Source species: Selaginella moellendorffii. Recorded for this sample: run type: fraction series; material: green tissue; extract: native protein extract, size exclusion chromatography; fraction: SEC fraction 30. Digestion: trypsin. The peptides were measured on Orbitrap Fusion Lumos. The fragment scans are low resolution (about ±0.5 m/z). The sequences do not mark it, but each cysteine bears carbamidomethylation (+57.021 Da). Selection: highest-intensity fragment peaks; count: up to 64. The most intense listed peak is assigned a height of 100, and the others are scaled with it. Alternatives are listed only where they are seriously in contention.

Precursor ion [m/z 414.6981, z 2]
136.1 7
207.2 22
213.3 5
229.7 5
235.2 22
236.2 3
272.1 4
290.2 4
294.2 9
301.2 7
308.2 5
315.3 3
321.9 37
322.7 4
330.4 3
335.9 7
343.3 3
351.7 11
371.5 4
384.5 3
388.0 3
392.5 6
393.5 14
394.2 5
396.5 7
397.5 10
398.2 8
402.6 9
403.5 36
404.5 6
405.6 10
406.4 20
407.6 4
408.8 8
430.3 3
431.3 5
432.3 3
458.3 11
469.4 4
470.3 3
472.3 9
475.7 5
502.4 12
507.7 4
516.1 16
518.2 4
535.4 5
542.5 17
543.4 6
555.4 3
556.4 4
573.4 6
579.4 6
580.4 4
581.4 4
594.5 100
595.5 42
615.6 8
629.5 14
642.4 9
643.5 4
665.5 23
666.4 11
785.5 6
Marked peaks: 294.2 y2, 594.5 y5, 665.5 y6, 235.2 b2, 535.4 b5, 518.2 b5-NH3, 207.2 a2, 595.5 y5 iso1, 666.4 y6 iso1
Proposed peptides: {"YAGNEFK": 0.90}
Molecular formula: C38H53N9O12; Calculated monoisotopic mass: 827.3814 Da; Bond coverage: 3 of 6; Order taken from the database: G3-E5, F6-K7